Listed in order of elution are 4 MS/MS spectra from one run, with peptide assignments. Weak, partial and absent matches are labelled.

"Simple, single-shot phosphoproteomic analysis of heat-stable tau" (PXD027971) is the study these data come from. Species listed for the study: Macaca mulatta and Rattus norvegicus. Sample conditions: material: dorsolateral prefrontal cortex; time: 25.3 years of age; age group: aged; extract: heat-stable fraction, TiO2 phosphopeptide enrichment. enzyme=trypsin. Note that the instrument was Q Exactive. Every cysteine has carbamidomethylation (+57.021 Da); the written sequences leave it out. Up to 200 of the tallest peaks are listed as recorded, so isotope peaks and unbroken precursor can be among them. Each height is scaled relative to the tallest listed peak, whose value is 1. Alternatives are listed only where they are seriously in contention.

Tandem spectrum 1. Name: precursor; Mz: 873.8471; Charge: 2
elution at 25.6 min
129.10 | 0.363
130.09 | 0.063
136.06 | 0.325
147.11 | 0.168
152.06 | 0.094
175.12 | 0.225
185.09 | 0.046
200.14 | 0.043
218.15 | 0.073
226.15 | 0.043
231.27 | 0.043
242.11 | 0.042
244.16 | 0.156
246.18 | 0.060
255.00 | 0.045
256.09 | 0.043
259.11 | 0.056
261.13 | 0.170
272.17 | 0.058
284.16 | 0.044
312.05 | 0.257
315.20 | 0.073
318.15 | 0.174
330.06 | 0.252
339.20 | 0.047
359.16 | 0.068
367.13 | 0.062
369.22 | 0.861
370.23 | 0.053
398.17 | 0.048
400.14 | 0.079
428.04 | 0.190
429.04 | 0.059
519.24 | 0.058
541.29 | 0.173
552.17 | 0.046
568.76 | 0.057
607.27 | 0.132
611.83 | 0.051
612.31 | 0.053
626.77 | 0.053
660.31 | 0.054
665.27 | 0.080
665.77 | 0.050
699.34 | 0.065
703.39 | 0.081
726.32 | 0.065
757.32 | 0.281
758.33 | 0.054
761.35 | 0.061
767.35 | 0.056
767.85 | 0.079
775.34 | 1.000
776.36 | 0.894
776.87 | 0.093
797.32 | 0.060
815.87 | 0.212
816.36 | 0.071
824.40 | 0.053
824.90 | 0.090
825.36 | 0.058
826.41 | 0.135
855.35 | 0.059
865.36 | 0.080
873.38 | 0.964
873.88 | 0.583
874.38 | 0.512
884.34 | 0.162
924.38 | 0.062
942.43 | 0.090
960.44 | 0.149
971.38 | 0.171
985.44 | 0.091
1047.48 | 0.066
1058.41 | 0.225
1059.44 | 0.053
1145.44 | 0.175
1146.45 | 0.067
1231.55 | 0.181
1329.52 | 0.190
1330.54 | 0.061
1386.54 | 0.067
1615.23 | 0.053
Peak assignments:
175.12 → y1
272.17 → y2
369.22 → y3
797.32 → y7
884.34 → y8
971.38 → y9
1058.41 → y10
1145.44 → y11
1329.52 → y13
665.27 → y13++
1386.54 → y14
612.31 → y6-H3PO4
699.34 → y7-H3PO4
960.44 → y10-H3PO4
1047.48 → y11-H3PO4
1231.55 → y13-H3PO4
256.09 → b3-H2O
400.14 → b5-H2O
242.11 → int. SGP
370.23 → y3 isotope
665.77 → y13++ isotope
1146.45 → y11 isotope
1330.54 → y13 isotope
Possible identities:
1. ASDSGPSSSSSSSSS[Phospho]PPR 80%
2. ASDSGPSSSSSSS[Phospho]SSPPR 10%
3. ASDSGPSSSSSSSS[Phospho]SPPR 10%

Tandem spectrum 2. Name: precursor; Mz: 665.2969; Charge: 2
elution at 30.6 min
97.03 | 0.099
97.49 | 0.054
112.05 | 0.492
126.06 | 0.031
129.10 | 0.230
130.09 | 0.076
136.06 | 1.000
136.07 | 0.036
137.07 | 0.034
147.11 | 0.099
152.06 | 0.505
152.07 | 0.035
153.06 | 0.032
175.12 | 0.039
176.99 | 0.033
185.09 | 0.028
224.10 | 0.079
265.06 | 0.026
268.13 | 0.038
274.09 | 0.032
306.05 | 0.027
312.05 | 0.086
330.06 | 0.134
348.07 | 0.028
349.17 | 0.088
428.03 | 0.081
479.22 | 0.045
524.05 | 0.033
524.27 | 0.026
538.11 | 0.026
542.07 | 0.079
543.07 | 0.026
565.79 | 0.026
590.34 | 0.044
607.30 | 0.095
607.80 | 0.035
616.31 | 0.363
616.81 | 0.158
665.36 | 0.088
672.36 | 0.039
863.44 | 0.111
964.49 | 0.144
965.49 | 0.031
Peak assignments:
147.11 → y1
349.17 → y3
964.49 → y9
265.06 → b2
129.10 → y1-H2O
130.09 → y1-NH3
524.27 → y10-H2O++
268.13 → b3-H3PO4
616.31 → precursor-H3PO4++
616.81 → precursor-H3PO4++ isotope
965.49 → y9 isotope
Possible identities:
1. S[Phospho]PTTSADLKSDK 45%
2. SPT[Phospho]TSADLKSDK 40%

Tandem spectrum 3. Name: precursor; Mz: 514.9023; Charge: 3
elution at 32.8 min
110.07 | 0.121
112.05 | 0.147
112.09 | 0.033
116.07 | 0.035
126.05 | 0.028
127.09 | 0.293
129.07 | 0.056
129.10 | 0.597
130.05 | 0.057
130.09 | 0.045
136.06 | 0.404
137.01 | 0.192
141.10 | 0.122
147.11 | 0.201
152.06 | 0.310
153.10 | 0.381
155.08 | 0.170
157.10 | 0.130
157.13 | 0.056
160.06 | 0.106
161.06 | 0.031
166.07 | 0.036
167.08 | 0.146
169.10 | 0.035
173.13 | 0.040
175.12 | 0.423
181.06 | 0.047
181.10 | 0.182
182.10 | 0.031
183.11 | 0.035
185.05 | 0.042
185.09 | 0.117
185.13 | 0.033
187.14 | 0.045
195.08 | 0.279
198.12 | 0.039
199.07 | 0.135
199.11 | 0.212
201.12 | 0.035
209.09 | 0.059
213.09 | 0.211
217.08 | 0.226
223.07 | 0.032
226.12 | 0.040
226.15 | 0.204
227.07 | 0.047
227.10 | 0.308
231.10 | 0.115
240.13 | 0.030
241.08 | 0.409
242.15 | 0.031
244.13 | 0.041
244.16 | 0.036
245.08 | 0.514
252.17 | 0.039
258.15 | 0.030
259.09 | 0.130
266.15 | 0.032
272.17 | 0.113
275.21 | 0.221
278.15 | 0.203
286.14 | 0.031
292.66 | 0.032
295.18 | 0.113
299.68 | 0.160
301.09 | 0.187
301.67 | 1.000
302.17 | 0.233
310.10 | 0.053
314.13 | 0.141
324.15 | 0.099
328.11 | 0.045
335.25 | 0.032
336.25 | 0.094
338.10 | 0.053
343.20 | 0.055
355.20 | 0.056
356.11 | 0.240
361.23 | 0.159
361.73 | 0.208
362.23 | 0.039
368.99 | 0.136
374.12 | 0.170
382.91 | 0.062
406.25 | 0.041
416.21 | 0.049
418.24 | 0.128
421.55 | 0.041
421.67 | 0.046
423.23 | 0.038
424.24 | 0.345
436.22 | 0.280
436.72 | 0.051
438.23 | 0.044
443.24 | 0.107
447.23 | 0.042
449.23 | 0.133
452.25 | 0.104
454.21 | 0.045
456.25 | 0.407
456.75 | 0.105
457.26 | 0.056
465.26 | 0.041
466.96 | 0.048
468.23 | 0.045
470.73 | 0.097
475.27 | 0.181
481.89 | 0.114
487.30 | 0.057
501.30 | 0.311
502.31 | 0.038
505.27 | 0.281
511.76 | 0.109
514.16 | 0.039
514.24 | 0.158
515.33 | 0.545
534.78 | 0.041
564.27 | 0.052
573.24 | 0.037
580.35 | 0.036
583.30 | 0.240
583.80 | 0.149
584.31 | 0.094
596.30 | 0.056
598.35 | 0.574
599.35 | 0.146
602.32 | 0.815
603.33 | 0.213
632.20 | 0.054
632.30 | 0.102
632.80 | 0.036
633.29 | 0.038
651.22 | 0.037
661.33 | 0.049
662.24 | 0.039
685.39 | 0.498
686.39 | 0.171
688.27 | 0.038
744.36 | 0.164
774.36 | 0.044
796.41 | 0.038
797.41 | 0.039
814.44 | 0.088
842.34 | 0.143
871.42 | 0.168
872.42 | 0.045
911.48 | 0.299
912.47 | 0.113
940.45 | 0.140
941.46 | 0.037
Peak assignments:
147.11 → y1
275.21 → y2
501.30 → y4
598.35 → y5
299.68 → y5++
685.39 → y6
343.20 → y6++
814.44 → y7
911.48 → y8
456.25 → y8++
259.09 → b2
374.12 → b3
632.20 → b5
129.10 → y1-H2O
130.09 → y1-NH3
242.15 → y4-H2O++
580.35 → y5-H2O
796.41 → y7-H2O
447.23 → y8-H2O++
511.76 → y9-H2O++
241.08 → b2-H2O
356.11 → b3-H2O
231.10 → a2
314.13 → int. PES
324.15 → int. PPE
355.20 → int. PEK
452.25 → int. PPEK
456.75 → y8++ isotope
502.31 → y4 isotope
599.35 → y5 isotope
686.39 → y6 isotope
797.41 → y7-H2O isotope
912.47 → y8 isotope
Possible identities:
1. EEDEEPESPPEKK 90%
Calculated mass: 1541.6733 Da
Matched intensity: 28%
Bond coverage: 9 of 12

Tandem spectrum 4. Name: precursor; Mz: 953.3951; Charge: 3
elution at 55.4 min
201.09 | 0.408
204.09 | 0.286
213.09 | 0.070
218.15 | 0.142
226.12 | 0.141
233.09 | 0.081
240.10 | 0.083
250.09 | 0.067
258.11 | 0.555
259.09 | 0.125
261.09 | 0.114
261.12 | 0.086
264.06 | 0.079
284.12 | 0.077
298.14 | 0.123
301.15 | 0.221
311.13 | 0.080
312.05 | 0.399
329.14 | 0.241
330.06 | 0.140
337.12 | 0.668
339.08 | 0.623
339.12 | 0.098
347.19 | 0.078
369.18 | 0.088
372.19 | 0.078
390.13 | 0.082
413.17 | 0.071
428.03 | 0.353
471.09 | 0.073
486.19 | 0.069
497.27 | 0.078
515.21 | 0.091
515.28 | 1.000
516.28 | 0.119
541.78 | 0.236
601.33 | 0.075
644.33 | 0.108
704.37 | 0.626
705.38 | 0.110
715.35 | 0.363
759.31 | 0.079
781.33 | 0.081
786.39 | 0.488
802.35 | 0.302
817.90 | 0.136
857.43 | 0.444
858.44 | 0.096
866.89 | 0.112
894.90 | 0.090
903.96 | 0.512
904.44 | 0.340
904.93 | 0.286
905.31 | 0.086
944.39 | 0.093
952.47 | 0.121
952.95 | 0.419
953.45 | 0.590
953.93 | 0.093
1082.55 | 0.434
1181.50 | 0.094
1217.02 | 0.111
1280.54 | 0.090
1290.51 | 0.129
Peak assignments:
218.15 → y2
347.19 → y3
515.28 → y5
644.33 → y6
715.35 → y7
786.39 → y8
857.43 → y9
1082.55 → y11
541.78 → y11++
866.89 → y16++
201.09 → b2
258.11 → b3
329.14 → b4
759.31 → b8
497.27 → y5-H2O
817.90 → y16-H3PO4++
1280.54 → y25-H3PO4++
240.10 → b3-H2O
311.13 → b4-H2O
301.15 → a4
226.12 → int. PQ
259.09 → int. EE
298.14 → int. AEP
369.18 → int. AAEP
516.28 → y5 isotope
858.44 → y9 isotope
Possible identities:
1. AEGAATEEEGT[Phospho]PKES[Phospho]EPQAAAEPAEAK 85%
2. AEGAAT[Phospho]EEEGTPKES[Phospho]EPQAAAEPAEAK 10%
Calculated mass: 2857.1580 Da
Matched intensity: 44%
Bond coverage: 13 of 26